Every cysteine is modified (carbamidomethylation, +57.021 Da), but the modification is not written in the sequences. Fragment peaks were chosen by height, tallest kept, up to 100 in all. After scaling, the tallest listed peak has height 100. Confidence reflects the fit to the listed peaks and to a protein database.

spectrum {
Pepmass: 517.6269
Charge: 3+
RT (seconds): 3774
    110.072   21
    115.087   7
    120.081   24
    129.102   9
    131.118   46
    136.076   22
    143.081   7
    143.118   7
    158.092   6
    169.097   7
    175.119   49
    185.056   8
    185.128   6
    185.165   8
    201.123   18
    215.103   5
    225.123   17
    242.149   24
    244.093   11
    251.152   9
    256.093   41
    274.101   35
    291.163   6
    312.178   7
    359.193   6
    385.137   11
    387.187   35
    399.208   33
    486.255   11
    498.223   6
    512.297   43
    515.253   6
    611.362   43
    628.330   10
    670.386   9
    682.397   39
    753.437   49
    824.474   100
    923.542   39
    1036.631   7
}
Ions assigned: 175.119 is y1, 312.178 is y2, 399.208 is y3, 512.297 is y4, 611.362 is y5, 682.397 is y6, 753.437 is y7, 824.474 is y8, 923.542 is y9, 1036.631 is y10, 242.149 is b2, 515.253 is b5, 628.330 is b6, 158.092 is y1-NH3, 225.123 is b2-NH3, 498.223 is b5-NH3, 115.087 is AA-CO internal, 143.081 is AA internal, 185.128 is AL internal, 201.123 is LS internal, 244.093 is QD internal, 387.187 is DSAL internal, 110.072 is H immonium
Best candidate: IQDSALVAAAVLSHR (99%)
Mods: none; Calculated monoisotopic mass: 1549.8576 Da; Intensity explained: 69%; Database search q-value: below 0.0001; Protein match: Chaperone protein ClpB (clpB_1, A0A4Y4B7Q1); Protein positions: 370-384

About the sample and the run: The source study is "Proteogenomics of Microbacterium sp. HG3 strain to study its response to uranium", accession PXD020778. Organism: Microbacterium sp. Sample conditions: strain: HG3. Proteins were digested with trypsin. The experiment used Q Exactive HF as its mass spectrometer.